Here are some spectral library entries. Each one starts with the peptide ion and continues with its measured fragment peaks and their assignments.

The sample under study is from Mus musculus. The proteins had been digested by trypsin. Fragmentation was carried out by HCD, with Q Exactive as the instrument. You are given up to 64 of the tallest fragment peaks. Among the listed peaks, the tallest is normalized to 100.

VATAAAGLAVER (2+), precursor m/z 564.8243
84.045	18	immonium E-H2O
84.081	36	?
86.097	100	immonium L/I
87.056	11	?
88.039	6	?
92.168	12	?
101.071	14	?
102.055	15	immonium E
104.053	7	?
110.072	32	?
115.087	6	?
120.081	25	?
127.087	7	?
129.102	30	?
130.087	15	?
133.061	13	?
136.076	65	?
143.118	35	a(2)
145.097	18	int AT-CO
147.113	26	?
155.082	9	int AT-H2O
171.113	48	b(2)
173.056	10	?
173.092	31	int AT
175.119	38	y(1)
185.165	5	?
197.129	8	?
199.181	22	?
200.140	5	?
201.124	7	?
214.118	6	int AAA
215.140	14	?
218.150	9	?
226.120	18	int ATA-H2O
227.175	6	?
228.134	5	?
235.107	19	?
242.151	6	int AGL
244.130	16	int ATA
254.151	12	b(3)-H2O
263.103	6	?
272.168	16	?
297.157	7	?
297.191	8	?
304.163	5	y(2)
310.178	8	?
315.166	10	int ATAA
325.187	11	b(4)-H2O
396.225	6	b(5)-H2O
403.229	6	y(3)
474.268	16	y(4)
498.265	8	?
506.279	8	y(11)-H2O 2+
587.354	7	y(5)
644.375	50	y(6)
715.299	5	?
715.412	56	y(7)
732.327	8	?
786.447	50	y(8)
857.487	19	y(9)
901.471	6	?
958.537	19	y(10)
959.528	10	?
1029.567	6	y(11)
Est. probability: 0.99